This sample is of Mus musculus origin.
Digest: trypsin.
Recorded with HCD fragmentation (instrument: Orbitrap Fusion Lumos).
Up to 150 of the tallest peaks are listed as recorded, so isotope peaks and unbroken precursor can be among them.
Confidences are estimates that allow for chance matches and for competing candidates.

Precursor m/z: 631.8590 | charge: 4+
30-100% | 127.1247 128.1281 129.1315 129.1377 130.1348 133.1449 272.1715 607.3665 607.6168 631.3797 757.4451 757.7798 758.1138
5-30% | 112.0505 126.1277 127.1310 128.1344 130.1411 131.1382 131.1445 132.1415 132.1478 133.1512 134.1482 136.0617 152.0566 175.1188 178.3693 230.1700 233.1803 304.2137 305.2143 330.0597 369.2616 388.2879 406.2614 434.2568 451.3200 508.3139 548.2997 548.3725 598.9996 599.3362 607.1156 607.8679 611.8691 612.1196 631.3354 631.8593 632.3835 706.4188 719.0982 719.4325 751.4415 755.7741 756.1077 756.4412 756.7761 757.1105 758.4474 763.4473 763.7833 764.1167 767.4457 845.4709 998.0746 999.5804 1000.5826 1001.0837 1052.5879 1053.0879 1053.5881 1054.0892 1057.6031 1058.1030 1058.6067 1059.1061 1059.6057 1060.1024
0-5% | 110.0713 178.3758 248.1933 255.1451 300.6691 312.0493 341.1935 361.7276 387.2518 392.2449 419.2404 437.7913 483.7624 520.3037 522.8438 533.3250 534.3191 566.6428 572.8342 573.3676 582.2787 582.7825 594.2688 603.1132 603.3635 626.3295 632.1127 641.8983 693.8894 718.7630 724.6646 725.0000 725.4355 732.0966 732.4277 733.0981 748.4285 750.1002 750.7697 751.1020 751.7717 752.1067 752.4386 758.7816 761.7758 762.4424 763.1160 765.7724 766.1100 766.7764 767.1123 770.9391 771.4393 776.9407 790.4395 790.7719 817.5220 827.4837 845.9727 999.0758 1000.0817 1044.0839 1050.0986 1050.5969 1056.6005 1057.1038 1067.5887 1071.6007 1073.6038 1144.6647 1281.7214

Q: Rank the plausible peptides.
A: [+304.2071]-K[+304.2071]HGLTHEELK[+304.2071]S[+79.9663]PR, probability 0.99

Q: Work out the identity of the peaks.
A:
110.07	imm H
126.13	reporter ion
127.12	reporter ion
127.13	reporter ion
128.13	reporter ion
128.13	reporter ion
129.13	reporter ion
129.14	reporter ion
130.13	reporter ion
130.14	reporter ion
131.14	reporter ion
131.14	reporter ion
132.14	reporter ion
132.15	reporter ion
133.14	reporter ion
133.15	reporter ion
134.15	reporter ion
175.12	y1
255.15	y2-NH3
272.17	y2
305.21	whole tag
341.19	y3-H3PO4
369.26	b1²⁺
387.25	y4-H3PO4²⁺
437.79	b2²⁺
508.31	y6-H3PO4²⁺
522.84	b4²⁺
548.30	y6-H2O²⁺
572.83	y7-H3PO4²⁺
573.37	b5²⁺
607.37	prec-H3PO4⁴⁺
607.62	prec-H3PO4⁴⁺+i
607.87	prec-H3PO4⁴⁺+2i
631.86	prec⁴⁺
632.11	prec⁴⁺+i
641.90	b6²⁺
706.42	b7²⁺
748.43	y10-H3PO4²⁺
770.94	b8²⁺
771.44	b8²⁺+i
776.94	y11-H3PO4²⁺
827.48	b9²⁺
845.47	y12-H3PO4²⁺
845.97	y12-H3PO4²⁺+i
1144.66	y7-H3PO4
1281.72	y8-H3PO4

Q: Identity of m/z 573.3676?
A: The ion observed at m/z 573.3676 is b5²⁺. It represents the first 5 residues (KHGLT), charge 2+.

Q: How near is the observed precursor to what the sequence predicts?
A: The calculated m/z is 631.8609, so the error is -3.0 ppm.